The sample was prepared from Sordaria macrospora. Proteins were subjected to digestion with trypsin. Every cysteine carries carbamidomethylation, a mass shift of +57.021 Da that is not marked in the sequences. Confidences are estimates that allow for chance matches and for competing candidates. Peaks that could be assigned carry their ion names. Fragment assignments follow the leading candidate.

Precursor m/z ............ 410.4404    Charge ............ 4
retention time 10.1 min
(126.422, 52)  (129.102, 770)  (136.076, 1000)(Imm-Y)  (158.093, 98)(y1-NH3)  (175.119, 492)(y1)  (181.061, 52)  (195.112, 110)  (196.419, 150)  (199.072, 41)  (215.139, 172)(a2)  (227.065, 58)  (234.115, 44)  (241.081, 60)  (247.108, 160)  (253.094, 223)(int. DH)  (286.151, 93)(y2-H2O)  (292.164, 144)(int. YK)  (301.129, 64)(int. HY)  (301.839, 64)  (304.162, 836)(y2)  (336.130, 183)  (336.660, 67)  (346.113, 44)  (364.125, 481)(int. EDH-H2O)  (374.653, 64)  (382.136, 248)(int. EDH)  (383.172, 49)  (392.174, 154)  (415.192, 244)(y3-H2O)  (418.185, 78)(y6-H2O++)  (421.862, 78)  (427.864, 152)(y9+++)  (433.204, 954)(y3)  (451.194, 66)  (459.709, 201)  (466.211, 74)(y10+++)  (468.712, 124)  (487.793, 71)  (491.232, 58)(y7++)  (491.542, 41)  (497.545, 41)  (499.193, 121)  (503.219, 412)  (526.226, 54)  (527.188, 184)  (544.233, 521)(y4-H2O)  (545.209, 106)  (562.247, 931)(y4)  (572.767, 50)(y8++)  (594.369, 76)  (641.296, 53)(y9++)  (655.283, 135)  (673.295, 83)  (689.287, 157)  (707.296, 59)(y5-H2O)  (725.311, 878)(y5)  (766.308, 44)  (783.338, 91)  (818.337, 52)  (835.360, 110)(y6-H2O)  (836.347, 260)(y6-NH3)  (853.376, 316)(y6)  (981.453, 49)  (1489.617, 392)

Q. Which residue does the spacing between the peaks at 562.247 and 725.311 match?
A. Peak-to-peak difference 163.064; matches tyrosine (Y), residue mass 163.063.

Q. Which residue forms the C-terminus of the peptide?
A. Arginine, symbol R.

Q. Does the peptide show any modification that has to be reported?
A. The answer is no.

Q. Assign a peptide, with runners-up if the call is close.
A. LEDHYKQYEEER (99%)

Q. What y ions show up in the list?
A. y1, y2, y3, y4, y5, y6, y7, y8, y9 and y10.

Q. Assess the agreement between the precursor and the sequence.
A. Theoretical m/z = 410.4403, thus error = +0.2 ppm.

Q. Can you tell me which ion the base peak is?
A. It is Imm-Y at m/z 136.076: the immonium ion of tyrosine.

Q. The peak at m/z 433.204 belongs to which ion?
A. Identity of m/z 433.204: y3 - the last 3 residues (EER), charge 1+.